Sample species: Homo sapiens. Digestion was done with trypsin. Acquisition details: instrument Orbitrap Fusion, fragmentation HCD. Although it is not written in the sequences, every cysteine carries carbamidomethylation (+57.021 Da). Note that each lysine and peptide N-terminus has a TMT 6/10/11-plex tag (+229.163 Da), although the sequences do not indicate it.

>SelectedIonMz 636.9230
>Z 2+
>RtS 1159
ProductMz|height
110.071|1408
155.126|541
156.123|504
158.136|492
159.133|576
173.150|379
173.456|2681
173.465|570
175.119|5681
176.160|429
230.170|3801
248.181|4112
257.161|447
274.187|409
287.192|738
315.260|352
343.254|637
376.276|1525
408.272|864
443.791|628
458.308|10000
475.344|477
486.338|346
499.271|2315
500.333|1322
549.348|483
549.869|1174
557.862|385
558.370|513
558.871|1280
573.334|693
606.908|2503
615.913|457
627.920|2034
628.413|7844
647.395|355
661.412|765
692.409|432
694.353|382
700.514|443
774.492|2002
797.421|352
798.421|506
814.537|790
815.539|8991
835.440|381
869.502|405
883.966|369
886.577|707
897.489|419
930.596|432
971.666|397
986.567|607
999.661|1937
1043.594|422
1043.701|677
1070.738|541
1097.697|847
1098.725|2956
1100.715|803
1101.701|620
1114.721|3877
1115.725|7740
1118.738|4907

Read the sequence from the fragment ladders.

Converting the precursor at m/z 636.9230 (2+) to neutral mass gives 1271.831 Da.

Take water plus a proton (19.018) as the start and read the y series from the C-terminus:
y1 175.119: +156.101 = R
y2 274.187: +99.068 = V
y4 458.308: +184.121 = a gap that could be A + L/I
y5 573.334: +115.026 = D
y6 930.596: +357.262 = K(+229.16)
How far from the last y ion to MH+? 342.24 = L/I with the terminal +229.16

b ladder, starting at 1.007 for a proton, read from the N-terminus:
b1 343.254: +342.247 = L/I with the terminal +229.16
b2 700.514: +357.260 = K(+229.16)
b3 815.539: +115.025 = D
b4 886.577: +71.038 = A
b5 999.661: +113.084 = L/I
b6 1098.725: +99.064 = V
Interval from the last b ion to the full peptide (MH+ less H2O): 156.10 = R

Calculated mass 1271.833 Da; matched peptide LKDALVR. The steps do not tell L from I, so the letters chosen there are not shown by the ladders.

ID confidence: high
Peak annotations: 458.308 = y4 | 815.539 = b3 | 628.413 = p-NH3++ | 175.119 = y1 | 230.170 = cleaved tag | 1098.725 = b6 | 627.920 = p-H2O++ | 999.661 = b5 | 500.333 = b5++ | 549.869 = b6++ | 886.577 = b4 | 573.334 = y5 | 343.254 = b1 | 443.791 = b4++ | 1070.738 = a6 | 257.161 = y2-NH3 | 700.514 = b2 | 930.596 = y6 | 274.187 = y2 | 971.666 = a5 | 315.260 = a1